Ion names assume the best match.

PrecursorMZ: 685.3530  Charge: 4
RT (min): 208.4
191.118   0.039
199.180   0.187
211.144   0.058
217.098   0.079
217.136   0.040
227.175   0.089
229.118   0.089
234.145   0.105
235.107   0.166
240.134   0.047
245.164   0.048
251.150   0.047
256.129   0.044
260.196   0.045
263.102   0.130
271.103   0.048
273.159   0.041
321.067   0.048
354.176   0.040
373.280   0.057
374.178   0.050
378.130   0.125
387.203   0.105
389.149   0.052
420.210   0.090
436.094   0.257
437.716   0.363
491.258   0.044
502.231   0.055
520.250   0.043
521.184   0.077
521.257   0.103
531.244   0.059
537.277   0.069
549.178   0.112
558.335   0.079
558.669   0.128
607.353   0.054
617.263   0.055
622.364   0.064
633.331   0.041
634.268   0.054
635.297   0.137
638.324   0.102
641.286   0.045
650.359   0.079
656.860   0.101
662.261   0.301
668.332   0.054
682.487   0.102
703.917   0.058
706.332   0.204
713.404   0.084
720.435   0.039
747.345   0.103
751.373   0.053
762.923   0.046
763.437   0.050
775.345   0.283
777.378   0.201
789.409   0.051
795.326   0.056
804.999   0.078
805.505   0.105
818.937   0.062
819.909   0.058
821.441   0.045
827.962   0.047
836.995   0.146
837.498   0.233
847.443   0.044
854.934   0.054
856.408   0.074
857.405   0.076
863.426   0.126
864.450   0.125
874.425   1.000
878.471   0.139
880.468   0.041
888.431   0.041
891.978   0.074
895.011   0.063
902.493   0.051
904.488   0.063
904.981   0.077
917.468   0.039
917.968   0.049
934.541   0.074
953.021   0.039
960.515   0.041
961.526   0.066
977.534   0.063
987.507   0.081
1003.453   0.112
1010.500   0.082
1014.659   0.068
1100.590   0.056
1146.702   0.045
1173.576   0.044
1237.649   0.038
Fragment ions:
| m/z | ion |
|---|---|
| 234.145 | y2 +SK |
| 420.210 | y4 +GE |
| 521.257 | y5 +T |
| 635.297 | y6 +N |
| 706.332 | y7 +A |
| 777.378 | y8 +A |
| 874.425 | y9 +P |
| 437.716 | y9++ |
| 987.507 | y10 +I |
| 1100.590 | y11 +L |
| 1237.649 | y12 +H |
| 818.937 | y15++ +LDK(+43.01) |
| 227.175 | b2 +LI |
| 387.203 | b3 +C(+57.02) |
| 662.261 | b5 +C(+57.02)D |
| 775.345 | b6 +I |
| 888.431 | b7 +L |
| 1003.453 | b8 +D |
| 751.373 | b12++ |
| 819.909 | b13++ +H |
| 856.408 | y9-H2O |
| 857.405 | y9-NH3 |
| 917.468 | y17-NH3++ |
| 199.180 | a2 |
| 634.268 | a5 |
| 211.144 | int(IP) |
| 229.118 | int(DI) |
| 240.134 | int(PAA) |
| 251.150 | int(HL) |
| 321.067 | int(C(+57.02)C(+57.02)) |
| 354.176 | int(PAAN) |
| 389.149 | int(C(+57.02)DI) |
| 436.094 | int(C(+57.02)C(+57.02)D) |
| 502.231 | int(C(+57.02)DIL) |
| 537.277 | int(LDK(+43.01)H) |
| 549.178 | int(IC(+57.02)C(+57.02)D) |
| 917.968 | y17-NH3++ isotope |
Hits:
1) LIC(+57.02)C(+57.02)DILDVLDK(+43.01)HLIPAANTGESK - firm, 99%
Modified residues: carbamidomethylation on C3, carbamidomethylation on C4 and carbamylation on K12 | Precursor mass error: +1.8 ppm | Share of listed intensity explained: 51% | Backbone bonds with an ion: 17 of 23 | Protein: 14-3-3 protein epsilon (YWHAE, P62258) | Residues: 95-118 | Precursor neutral mass: 2737.383 Da | Order taken from the database: C4-D5, L10-K12, G21-E22, S23-K24

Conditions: Derived from Homo sapiens. Sample details: strain: LoVo. Protein cleavage by trypsin. Fragmentation technique: HCD.